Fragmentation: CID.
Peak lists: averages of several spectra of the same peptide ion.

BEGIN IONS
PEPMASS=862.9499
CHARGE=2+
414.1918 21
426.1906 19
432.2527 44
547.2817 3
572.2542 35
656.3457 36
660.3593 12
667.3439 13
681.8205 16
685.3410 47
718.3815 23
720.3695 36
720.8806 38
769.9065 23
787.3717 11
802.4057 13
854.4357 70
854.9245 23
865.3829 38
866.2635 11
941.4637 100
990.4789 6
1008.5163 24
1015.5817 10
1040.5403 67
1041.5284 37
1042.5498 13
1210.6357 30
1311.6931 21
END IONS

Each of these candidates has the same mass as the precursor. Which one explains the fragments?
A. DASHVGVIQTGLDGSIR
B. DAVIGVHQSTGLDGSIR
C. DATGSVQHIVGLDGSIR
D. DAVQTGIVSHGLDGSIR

D, namely DAVQTGIVSHGLDGSIR. b and y ion matches: 5 for A, 6 for B, 5 for C and 14 for D.

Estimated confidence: near certain
Matched peaks: 414.1918 = b(4), 432.2527 = y(4), 547.2817 = y(5), 572.2542 = b(6), 656.3457 = y(13)(2+), 660.3593 = y(6), 667.3439 = b(7)-H2O, 685.3410 = b(7), 720.3695 = y(14)(2+), 720.8806 = y(14)(2+)+i, 769.9065 = y(15)(2+), 854.4357 = y(8), 941.4637 = y(9), 990.4789 = b(10)-H2O, 1040.5403 = y(10), 1041.5284 = y(10)+i, 1210.6357 = y(12), 1311.6931 = y(13)